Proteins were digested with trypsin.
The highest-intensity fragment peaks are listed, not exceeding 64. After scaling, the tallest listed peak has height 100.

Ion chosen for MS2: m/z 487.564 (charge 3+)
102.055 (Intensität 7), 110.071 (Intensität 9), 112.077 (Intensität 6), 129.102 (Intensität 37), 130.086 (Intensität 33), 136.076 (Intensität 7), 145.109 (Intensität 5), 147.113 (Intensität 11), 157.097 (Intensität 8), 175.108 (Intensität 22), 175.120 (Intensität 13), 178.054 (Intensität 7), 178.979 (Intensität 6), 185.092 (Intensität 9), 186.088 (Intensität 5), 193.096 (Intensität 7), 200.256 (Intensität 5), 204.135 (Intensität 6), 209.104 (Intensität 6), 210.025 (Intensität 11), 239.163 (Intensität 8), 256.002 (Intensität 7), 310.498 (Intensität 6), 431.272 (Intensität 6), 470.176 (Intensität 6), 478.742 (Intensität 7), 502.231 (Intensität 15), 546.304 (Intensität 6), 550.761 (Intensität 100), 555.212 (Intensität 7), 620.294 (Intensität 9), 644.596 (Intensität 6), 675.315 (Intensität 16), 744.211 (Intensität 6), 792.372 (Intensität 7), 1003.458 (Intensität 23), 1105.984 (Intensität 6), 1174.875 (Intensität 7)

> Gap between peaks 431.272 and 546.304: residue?
gap=115.032; residue=aspartate (D); residue mass=115.027

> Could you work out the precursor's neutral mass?
Take the m/z, subtract 1.00728, multiply what remains by 3, and you get 1459.670 Da.

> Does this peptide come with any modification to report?
None.

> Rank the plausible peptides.
TTSAPPNMDDQKR (firm)

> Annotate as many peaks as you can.
* 175.108 = a2
* 175.120 = y1
* 185.092 = b2-H2O
* 431.272 = y3
* 502.231 = y8²⁺
* 546.304 = y4
* 550.761 = y9²⁺
* 792.372 = y6
* 1003.458 = y8

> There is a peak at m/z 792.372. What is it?
m/z 792.372 represents y6, namely the last 6 residues (MDDQKR), charge 1+.

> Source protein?
Eukaryotic translation initiation factor 4G (EIF4G, Q76E23), residues 178 to 190; number of other genes with the same peptide: 4.

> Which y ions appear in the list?
y1, y3, y4, y6, y8 and y9.